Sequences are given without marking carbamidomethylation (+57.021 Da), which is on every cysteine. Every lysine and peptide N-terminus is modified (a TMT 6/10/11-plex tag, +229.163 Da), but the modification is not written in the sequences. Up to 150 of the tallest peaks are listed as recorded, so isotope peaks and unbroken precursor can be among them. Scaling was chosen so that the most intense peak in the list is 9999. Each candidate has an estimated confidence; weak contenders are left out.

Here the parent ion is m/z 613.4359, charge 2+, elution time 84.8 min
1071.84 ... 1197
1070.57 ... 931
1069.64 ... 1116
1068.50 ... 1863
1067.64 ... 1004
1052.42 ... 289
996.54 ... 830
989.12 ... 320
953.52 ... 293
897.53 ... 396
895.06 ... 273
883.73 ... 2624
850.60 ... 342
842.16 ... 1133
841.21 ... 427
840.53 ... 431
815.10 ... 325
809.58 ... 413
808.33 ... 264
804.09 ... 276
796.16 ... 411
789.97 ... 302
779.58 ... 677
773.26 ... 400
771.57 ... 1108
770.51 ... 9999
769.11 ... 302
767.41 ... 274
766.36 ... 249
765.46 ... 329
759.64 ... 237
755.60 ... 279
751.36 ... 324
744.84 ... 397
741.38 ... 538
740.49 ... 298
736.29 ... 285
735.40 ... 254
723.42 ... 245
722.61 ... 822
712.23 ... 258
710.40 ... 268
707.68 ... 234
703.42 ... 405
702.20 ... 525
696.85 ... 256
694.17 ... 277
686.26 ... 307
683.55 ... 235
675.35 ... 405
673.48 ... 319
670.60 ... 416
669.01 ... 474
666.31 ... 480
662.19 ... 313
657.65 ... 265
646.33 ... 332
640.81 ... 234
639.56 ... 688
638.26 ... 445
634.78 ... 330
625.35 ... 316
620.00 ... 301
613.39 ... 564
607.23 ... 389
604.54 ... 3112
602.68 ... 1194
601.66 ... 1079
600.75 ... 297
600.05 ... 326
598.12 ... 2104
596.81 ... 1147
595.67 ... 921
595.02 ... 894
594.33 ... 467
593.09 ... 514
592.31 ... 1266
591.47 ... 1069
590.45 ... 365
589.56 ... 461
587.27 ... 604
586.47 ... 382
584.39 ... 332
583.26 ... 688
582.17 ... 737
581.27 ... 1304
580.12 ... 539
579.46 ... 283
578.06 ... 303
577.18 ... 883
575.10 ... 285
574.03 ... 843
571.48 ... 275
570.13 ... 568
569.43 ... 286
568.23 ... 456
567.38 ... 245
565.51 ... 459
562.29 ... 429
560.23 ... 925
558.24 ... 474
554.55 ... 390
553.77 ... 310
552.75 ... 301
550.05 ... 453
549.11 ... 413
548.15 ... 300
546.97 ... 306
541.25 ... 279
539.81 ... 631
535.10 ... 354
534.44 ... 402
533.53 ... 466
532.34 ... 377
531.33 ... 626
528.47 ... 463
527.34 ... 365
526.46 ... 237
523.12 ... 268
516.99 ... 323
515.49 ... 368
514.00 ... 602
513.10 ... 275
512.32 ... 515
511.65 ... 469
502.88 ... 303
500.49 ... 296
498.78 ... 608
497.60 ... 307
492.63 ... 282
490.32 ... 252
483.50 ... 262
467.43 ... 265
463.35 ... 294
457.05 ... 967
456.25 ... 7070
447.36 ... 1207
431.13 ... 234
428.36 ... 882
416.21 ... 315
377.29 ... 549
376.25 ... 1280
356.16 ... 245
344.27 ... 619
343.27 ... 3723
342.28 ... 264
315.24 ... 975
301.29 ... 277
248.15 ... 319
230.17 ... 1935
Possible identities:
- IIPIIAK	uncertain
- IIPLIAK	uncertain
Fragment annotation (top candidate): a(1) = 315.24, b(1) = 343.27, y(1) = 376.25, a(2) = 428.36, y(2) = 447.36, b(2) = 456.25, y(3) = 560.23, p-H2O++ = 604.54, y(4) = 673.48, y(5) = 770.51, y(5) 13C = 771.57, b(5) = 779.58, b(6) = 850.60, y(6) = 883.73

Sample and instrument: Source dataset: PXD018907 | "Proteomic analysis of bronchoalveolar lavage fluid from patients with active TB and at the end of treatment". Source organism: Homo sapiens. Recorded for this sample: material: bronchoalveolar lavage fluid supernatant; mixed groups: active TB pretreatment and end of treatment in one TMT set; extract: albumin and IgG depleted, C18 StageTip fractionated peptides; fraction: fraction 9. The digesting enzyme was trypsin. Peptides were fragmented with CID and the spectra were recorded on Orbitrap Fusion Lumos. Expect fragment mass errors of up to 0.5 m/z.